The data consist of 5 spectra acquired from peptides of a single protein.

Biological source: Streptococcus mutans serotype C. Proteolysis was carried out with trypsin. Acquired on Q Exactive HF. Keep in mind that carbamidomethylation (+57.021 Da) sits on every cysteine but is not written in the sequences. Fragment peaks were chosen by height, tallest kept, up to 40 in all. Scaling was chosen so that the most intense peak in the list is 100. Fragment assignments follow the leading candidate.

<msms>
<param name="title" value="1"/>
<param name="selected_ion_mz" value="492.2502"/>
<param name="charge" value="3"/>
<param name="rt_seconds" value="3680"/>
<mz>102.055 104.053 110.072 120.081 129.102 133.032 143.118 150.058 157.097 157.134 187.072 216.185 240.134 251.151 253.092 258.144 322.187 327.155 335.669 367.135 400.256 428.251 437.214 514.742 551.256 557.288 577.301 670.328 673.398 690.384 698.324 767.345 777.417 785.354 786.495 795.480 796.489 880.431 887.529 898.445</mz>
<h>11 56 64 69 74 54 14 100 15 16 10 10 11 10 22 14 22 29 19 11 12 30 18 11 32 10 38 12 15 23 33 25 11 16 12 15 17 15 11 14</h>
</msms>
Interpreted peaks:
mz,ion
150.058,y1
120.081,imm(F)
110.072,imm(H)
104.053,imm(M)
577.301,y5
698.324,b6
551.256,b5
428.251,int IKEG
767.345,b7-H2O
690.384,y6
322.187,b3
253.092,int HD
437.214,b4
157.134,a2
785.354,b7
880.431,b8-H2O
258.144,int KE
898.445,b8
670.328,a6
102.055,imm(E)
367.135,int HDN
240.134,int KE-H2O
777.417,y7
187.072,int EG
251.151,int LH
Leading candidate: ALHDNFSIKEGLM
Match probability: 0.99

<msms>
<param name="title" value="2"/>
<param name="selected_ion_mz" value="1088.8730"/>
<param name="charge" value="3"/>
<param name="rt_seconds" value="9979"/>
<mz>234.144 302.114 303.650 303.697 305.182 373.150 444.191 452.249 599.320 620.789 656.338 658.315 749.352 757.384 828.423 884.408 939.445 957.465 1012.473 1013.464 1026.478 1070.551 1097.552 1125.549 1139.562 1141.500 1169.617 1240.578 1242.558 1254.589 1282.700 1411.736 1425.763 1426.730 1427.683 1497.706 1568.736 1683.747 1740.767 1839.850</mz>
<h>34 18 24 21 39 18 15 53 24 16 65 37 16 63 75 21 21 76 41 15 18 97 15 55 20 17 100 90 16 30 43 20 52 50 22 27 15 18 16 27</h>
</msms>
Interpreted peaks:
mz,ion
1169.617,y11
1070.551,y10
1240.578,b11
957.465,y9
828.423,y8
656.338,y6
757.384,y7
1125.549,b10
452.249,y4
1425.763,y13
1282.700,y12
1012.473,b9
305.182,y3
658.315,b6
234.144,y2
1497.706,b13
1839.850,b17
599.320,y5
884.408,b8
939.445,y9-H2O
373.150,int DWA
1683.747,b15
302.114,int DW
620.789,b11++
749.352,b13++
1740.767,b16
1568.736,b14
1097.552,a10
Leading candidate: VSAERDPEQIDWAADGVE[Methyl]IVLEATGFFASK
Match probability: 0.90

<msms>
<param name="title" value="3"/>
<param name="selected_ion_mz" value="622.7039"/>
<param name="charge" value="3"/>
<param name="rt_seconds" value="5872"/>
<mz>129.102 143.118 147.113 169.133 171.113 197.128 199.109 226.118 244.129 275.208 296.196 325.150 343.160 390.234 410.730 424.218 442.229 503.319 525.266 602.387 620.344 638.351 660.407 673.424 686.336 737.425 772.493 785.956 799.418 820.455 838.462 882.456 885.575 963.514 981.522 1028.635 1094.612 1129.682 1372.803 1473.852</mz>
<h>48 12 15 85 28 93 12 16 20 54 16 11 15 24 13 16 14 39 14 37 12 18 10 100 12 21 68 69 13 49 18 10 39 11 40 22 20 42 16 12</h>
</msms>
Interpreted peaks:
mz,ion
673.424,y6
197.128,b2
169.133,a2
785.956,y15++
772.493,y7
275.208,y2
820.455,b9-H2O
129.102,y1-H2O
1129.682,y10
981.522,b10
503.319,y4
885.575,y8
602.387,y5
171.113,int VA
390.234,y3
1028.635,y9
737.425,b8
244.129,int DK
1094.612,b11
838.462,b9
638.351,b7
296.196,b3
1372.803,y13
343.160,int PTGS
147.113,y1
442.229,int PTGSV
199.109,int PT
620.344,b7-H2O
1473.852,y14
143.118,int VA-CO
963.514,b10-H2O
Leading candidate: VPVPTGSVTE[Methyl]LVAVLDKK
Match probability: 0.85

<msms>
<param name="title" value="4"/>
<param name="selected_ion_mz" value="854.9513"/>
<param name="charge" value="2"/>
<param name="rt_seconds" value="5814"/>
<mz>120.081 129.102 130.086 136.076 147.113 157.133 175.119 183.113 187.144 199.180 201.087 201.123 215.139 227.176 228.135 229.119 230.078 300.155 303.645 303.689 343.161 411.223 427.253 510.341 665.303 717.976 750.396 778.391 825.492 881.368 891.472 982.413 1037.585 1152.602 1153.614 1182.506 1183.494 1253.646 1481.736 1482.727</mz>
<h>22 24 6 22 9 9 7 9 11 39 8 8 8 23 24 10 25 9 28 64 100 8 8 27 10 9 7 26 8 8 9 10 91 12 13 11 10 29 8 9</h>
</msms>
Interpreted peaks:
mz,ion
343.161,b3
1037.585,y9
1253.646,y11
510.341,y4
228.135,b2
129.102,y1-H2O
1153.614,y10 M+1
1152.602,y10
665.303,int PN[Deamidated]MLAH
147.113,y1
825.492,y7
130.086,y1-NH3
Leading candidate: INDLTDPN[Deamidated]MLAHLLK
Match probability: 0.95

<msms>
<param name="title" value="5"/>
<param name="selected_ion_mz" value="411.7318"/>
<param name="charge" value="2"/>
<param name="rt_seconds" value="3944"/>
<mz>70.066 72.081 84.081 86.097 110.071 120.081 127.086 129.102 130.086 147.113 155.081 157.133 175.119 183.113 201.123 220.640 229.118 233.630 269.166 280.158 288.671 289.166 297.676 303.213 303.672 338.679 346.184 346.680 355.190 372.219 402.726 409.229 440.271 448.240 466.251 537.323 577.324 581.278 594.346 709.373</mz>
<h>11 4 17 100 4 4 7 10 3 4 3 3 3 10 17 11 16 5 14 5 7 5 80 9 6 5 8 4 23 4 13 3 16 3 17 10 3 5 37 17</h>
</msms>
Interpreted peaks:
mz,ion
86.097,imm(L/I)
297.676,y5++
594.346,y5
355.190,y6++
201.123,a2
84.081,imm(K-NH3)
709.373,y6
229.118,b2
440.271,y3
269.166,y4++
402.726,precursor-H2O++
70.066,imm(P)
537.323,y4
129.102,y1-H2O
303.213,y2
346.184,y6-H2O++
127.086,int GP-CO
289.166,y5-NH3++
338.679,b6++
147.113,y1
346.680,y6-NH3++
110.071,imm(H)
130.086,y1-NH3
448.240,int GPHR
577.324,y5-NH3
155.081,int GP
Leading candidate: LDGPHRK
Match probability: 0.99

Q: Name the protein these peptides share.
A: Glyceraldehyde-3-phosphate dehydrogenase (gapC, Q8DVV3).

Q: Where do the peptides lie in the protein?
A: INDLTDPNMLAHLLK (32-46), VSAERDPEQIDWAADGVEIVLEATGFFASK (74-103), ALHDNFSIKEGLM (164-176), LDGPHRK (189-195), VPVPTGSVTELVAVLDKK (237-254).

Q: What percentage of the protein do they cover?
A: The protein has 337 residues and they cover 83 of them (25%).